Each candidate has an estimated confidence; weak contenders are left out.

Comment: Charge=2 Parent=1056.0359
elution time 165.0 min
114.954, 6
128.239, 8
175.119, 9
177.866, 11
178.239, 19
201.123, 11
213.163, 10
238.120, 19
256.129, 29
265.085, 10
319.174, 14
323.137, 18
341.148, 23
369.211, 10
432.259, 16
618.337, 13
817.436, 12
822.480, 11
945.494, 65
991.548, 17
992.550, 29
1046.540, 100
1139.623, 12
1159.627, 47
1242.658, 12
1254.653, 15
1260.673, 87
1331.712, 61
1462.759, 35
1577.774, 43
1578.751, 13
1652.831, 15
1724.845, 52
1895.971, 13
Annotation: {"y1+": 175.119, "y3+": 319.174, "y4+": 432.259, "y5+": 618.337, "y7+": 817.436, "y9+": 945.494, "y10+": 1046.540, "y11+": 1159.627, "y12+": 1260.673, "y13+": 1331.712, "y14+": 1462.759, "y15+": 1577.774, "y16+": 1724.845, "y12-H2O+": 1242.658, "b3-H2O+": 256.129, "b4-H2O+": 369.211, "internal-LS": 201.123}
Best candidate: ATTIFDMATLTGAQAWLSGR [confident, 99%]
Mods: none; Formula: C93H147N25O29S; Calculated monoisotopic mass: 2110.0517 Da; Matched intensity: 71%; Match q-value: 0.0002; Source protein: Leucine aminopeptidase 1 (lap-1, P34629); Species: Caenorhabditis elegans; Neutral mass: 2110.057 Da; Residues the ladder does not order: A1-I4, G12-A13, Q14-A15, S18-G19

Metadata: The sample was prepared from Caenorhabditis elegans. About 1,500 worms per replicate were lysed with SDS/guanidinium buffer, sonicated with glass beads, reduced, alkylated and digested by SP3. Label-free DDA HCD nanoLC-MS/MS used a 2 h gradient on a 50 cm C18 column with an Orbitrap Fusion Lumos. Conditions of this sample: material: whole body; genotype: wild type; treatment: Pseudomonas lurida MYb11; time: 12 h post L4 (young adult); medium: peptone-free medium plates. Digestion: trypsin. Fragmentation by HCD; spectra measured on Orbitrap Fusion Lumos.